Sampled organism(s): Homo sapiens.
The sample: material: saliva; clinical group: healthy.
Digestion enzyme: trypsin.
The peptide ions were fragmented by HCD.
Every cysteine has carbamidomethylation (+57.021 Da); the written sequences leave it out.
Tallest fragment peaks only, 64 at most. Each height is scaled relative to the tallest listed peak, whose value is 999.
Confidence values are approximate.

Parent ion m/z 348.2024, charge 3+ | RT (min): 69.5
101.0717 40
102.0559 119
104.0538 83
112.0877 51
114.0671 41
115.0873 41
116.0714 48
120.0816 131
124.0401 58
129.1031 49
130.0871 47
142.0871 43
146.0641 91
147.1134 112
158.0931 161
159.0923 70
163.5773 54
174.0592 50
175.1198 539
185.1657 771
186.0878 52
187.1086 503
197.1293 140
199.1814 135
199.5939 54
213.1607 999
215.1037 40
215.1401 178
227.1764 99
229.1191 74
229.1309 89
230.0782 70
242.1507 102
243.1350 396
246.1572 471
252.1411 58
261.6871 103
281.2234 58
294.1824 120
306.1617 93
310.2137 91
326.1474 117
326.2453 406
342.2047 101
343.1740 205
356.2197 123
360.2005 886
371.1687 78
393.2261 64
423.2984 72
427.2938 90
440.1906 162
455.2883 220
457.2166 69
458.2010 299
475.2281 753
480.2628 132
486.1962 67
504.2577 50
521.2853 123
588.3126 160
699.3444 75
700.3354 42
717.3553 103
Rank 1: VILEIDNAR
Reliability: 0.70
Next best: IVLQ[Deamidated]IDNAR 0.20
The fragments do not clearly separate these candidates.
Fragment assignments (first sequence): imm E = 102.0559, imm R-NH3 = 112.0877, y(1)-NH3+ = 158.0931, y(1)+ = 175.1198, a(2)+ = 185.1657, internal-NA = 186.0878, internal-IL-CO = 199.1814, b(2)+ = 213.1607, internal-LE-CO = 215.1401, internal-IL = 227.1764, internal-ID = 229.1191, y(2)-NH3+ = 229.1309, internal-DN = 230.0782, internal-LE = 243.1350, y(2)+ = 246.1572, b(3)+ = 326.2453, y(3)-NH3+ = 343.1740, internal-ILE = 356.2197, y(3)+ = 360.2005, a(4)+ = 427.2938, b(4)+ = 455.2883, y(4)-H2O+ = 457.2166, y(4)-NH3+ = 458.2010, y(4)+ = 475.2281, y(5)+ = 588.3126, y(6)-H2O+ = 699.3444, y(6)-NH3+ = 700.3354, y(6)+ = 717.3553